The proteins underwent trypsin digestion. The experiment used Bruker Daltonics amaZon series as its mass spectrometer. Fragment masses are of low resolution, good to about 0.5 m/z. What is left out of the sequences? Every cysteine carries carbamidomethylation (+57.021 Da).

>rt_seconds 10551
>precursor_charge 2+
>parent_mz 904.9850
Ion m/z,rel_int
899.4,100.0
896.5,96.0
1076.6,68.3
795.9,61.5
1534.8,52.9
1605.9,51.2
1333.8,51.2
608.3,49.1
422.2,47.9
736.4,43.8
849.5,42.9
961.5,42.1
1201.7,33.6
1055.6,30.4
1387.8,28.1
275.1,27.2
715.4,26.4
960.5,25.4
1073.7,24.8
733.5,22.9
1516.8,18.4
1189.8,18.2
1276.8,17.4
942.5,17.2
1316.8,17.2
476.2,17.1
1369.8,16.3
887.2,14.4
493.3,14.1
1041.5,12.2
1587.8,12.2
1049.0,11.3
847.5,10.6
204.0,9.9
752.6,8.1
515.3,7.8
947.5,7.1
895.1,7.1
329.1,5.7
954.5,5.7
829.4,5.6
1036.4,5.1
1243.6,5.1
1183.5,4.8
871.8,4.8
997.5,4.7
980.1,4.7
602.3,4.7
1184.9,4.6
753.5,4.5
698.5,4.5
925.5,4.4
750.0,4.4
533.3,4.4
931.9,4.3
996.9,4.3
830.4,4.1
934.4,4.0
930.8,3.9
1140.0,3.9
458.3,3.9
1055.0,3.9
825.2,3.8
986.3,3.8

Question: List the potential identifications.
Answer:
- AFSGIGSLNLLQDAFAGK, confident, 99%

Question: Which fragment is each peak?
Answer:
- 204.0: y2
- 275.1: y3
- 422.2: y4
- 458.3: b5-H2O
- 476.2: b5
- 493.3: y5
- 515.3: b6-H2O
- 533.3: b6
- 602.3: b7-H2O
- 608.3: y6
- 715.4: b8-H2O
- 733.5: b8
- 736.4: y7
- 752.6: y15^2
- 795.9: y16^2
- 829.4: b9-H2O
- 847.5: b9
- 849.5: y8
- 942.5: b10-H2O
- 960.5: b10
- 1055.6: b11-H2O
- 1073.7: b11
- 1076.6: y10
- 1189.8: y11
- 1201.7: b12
- 1276.8: y12
- 1316.8: b13
- 1333.8: y13
- 1369.8: b14-H2O
- 1387.8: b14
- 1516.8: b15-H2O
- 1534.8: b15
- 1587.8: b16-H2O
- 1605.9: b16

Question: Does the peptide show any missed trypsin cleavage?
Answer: Zero.

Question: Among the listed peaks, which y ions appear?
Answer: y2, y3, y4, y5, y6, y7, y8, y10, y11, y12, y13, y15 and y16.

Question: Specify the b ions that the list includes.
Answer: b5, b6, b8, b9, b10, b11, b12, b13, b14, b15 and b16.